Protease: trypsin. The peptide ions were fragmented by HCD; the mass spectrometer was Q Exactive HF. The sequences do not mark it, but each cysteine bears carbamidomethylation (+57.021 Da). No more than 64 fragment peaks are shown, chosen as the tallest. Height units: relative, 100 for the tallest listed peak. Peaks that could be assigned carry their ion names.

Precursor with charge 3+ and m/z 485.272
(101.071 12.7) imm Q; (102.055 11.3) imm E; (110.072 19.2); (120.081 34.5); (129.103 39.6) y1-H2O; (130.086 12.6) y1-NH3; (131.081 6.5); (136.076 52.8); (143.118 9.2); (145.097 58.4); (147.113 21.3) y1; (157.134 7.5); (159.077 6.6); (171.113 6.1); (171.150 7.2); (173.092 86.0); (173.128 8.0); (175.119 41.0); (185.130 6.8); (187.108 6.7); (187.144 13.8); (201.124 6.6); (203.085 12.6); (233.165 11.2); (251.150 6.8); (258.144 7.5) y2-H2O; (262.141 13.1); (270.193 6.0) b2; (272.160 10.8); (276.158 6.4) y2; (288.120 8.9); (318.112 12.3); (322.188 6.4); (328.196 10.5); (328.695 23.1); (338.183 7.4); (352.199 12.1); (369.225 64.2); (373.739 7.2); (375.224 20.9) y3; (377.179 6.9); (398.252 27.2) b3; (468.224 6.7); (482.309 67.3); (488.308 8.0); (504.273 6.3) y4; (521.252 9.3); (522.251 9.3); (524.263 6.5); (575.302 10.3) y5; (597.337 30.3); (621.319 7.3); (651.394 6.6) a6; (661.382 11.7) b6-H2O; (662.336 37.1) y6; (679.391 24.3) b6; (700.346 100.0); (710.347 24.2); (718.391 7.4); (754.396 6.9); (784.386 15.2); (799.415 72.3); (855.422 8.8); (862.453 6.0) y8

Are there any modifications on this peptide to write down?
No modification to report.

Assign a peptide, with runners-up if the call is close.
LRQPPSISAEVEK
Posterior probability: 0.99
Other candidates: nothing close

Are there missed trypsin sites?
The sequence shows 1: after R2.

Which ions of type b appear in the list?
b2, b3 and b6.

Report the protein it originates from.
Dystonin (DST, Q03001), residues 6068 to 6080.